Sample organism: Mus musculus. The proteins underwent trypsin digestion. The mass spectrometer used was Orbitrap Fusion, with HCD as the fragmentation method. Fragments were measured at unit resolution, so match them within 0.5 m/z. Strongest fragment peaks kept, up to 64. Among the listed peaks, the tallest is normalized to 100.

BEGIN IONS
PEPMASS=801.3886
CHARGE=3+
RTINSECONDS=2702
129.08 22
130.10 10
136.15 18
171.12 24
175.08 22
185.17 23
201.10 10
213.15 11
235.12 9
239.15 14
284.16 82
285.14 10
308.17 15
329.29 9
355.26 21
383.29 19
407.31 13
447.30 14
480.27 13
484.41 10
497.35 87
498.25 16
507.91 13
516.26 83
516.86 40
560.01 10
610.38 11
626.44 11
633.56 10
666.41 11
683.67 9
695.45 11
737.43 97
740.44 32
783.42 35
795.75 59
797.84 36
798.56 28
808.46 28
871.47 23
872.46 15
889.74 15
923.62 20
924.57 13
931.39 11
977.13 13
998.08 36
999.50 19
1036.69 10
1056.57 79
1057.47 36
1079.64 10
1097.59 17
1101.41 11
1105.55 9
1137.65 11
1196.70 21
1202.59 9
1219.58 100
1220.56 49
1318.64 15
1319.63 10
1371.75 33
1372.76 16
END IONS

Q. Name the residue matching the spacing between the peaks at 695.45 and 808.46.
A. A residue mass of 113.08, that of leucine or isoleucine (L/I), matches the observed gap of 113.01.

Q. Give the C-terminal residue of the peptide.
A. Arginine (R)

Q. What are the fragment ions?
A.
  175.08 y1+ +R
  480.27 y4+ +AYA
  695.45 y6+ +NT
  808.46 y7+ +I
  923.62 y8+ +D
  1137.65 y10+ +TL
  1371.75 y12+ +SF
  329.29 b5++
  516.26 b8++ +QMD
  560.01 b9++ +S
  633.56 b10++ +F
  740.44 b12++ +TL
  797.84 b13++ +D
  383.29 b3-NH3+
  1101.41 b9-NH3+
  1105.55 b19-H2O++
  129.08 a1+
  1036.69 y9+ or y18-H2O++
  795.75 p-H2O+++
  136.15 Imm-Y
  924.57 y8+ M+1
  1372.76 y12+ M+1

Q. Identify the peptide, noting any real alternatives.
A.
- RRSQEQMDSFTLDINTAYAR	99%

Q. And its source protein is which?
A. MICOS complex subunit Mic60 (Immt, Q8CAQ8), residues 525 to 544.